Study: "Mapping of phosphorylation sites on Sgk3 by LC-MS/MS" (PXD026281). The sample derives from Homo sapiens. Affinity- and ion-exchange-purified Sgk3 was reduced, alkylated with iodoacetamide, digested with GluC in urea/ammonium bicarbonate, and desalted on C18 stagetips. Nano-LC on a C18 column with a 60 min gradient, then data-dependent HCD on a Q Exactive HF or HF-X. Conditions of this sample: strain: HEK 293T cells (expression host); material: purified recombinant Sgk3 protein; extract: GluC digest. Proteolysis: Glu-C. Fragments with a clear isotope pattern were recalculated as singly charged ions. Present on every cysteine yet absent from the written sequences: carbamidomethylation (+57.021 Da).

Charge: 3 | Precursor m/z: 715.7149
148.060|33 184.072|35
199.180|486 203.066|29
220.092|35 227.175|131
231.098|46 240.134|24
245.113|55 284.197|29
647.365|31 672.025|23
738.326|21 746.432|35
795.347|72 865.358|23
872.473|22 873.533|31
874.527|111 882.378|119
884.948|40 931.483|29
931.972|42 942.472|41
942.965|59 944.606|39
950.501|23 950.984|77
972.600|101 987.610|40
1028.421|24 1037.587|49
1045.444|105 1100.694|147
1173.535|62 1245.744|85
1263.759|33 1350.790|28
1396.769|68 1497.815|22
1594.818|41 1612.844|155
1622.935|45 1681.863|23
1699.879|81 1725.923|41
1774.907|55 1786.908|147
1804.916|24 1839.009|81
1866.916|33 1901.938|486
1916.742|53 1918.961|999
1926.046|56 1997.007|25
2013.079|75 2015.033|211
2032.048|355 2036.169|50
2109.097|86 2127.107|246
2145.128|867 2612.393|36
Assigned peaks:
- y18, 1918.961
- p, 2145.128
- y18-NH3, 1901.938
- a2, 199.180
- y19, 2032.048
- y19-NH3, 2015.033
- b10, 1100.694
- b2, 227.175
- y9, 882.378
- y10, 1045.444
- b9, 972.600
- b11-H2O, 1245.744
- b17, 1839.009
- y18-H2O^2+, 950.984
- b19, 2013.079
- y8, 795.347
- y11, 1173.535
- b18, 1926.046
- y16, 1774.907
- b15, 1622.935
- a9, 944.606
- y2, 220.092
- b11, 1263.759
- b8, 873.533
- y2-NH3, 203.066
- b3, 284.197
- b12, 1350.790
- y10-NH3, 1028.421
- y9-NH3, 865.358
- y7, 738.326
Possible identities:
1. LLGSAFRKVKYSGSKTDSSN (prob. 0.99)
Elemental formula: C93H153N27O31
Calculated mass: 2144.1226 Da
Explained intensity: 72%
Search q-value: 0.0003
Taxon: Homo sapiens